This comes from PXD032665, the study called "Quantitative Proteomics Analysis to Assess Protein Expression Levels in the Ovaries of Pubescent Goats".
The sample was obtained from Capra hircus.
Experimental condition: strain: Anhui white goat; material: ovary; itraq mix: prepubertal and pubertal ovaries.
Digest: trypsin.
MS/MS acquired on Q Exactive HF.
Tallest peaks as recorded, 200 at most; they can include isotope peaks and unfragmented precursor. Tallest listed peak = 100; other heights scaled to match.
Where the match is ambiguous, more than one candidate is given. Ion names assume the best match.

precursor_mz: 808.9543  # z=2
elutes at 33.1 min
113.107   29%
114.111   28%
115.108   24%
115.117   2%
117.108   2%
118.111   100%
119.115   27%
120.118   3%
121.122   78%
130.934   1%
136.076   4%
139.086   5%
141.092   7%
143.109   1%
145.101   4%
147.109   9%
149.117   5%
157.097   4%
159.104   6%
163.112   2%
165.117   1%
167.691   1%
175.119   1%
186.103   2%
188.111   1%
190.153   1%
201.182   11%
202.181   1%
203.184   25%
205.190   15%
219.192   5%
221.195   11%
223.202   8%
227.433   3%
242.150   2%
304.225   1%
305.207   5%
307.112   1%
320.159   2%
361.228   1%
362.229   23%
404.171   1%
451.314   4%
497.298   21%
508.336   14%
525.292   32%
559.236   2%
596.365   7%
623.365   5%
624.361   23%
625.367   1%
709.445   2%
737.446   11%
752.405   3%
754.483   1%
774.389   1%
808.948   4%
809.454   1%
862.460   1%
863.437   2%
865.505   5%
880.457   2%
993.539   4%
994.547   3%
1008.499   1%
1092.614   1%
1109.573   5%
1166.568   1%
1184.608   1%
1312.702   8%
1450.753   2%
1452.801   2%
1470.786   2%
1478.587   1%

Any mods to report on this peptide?
Yes, it is modified: an iTRAQ 8-plex tag on the N-terminus and an iTRAQ 8-plex tag on K9.

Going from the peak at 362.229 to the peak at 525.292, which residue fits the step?
Measured gap 163.063 versus residue mass 163.063: a match to tyrosine (Y).

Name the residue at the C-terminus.
K, lysine.

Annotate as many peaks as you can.
reporter ion = 113.107, reporter ion = 114.111, reporter ion = 115.108, reporter ion = 115.117, reporter ion = 117.108, reporter ion = 118.111, reporter ion = 119.115, reporter ion = 120.118, reporter ion = 121.122, imm. Y = 136.076, int LQ = 242.150, intact tag = 305.207, b1 = 362.229, y1 = 451.314, a2 = 497.298, y2 = 508.336, b2 = 525.292, a3 = 596.365, y3 = 623.365, b3 = 624.361, b3 isotope = 625.367, a4 = 709.445, b4 = 737.446, y4 = 752.405, parent++ = 808.948, parent++ isotope = 809.454, y5-H2O = 862.460, y5-NH3 = 863.437, b5 = 865.505, y5 = 880.457, y6 = 993.539, y6 isotope = 994.547, y7 = 1092.614, b7 = 1109.573

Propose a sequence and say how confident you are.
#1 (+304.21)-GYVLQEDGK(+304.21) (0.99)

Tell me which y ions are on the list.
y1, y2, y3, y4, y5, y6 and y7.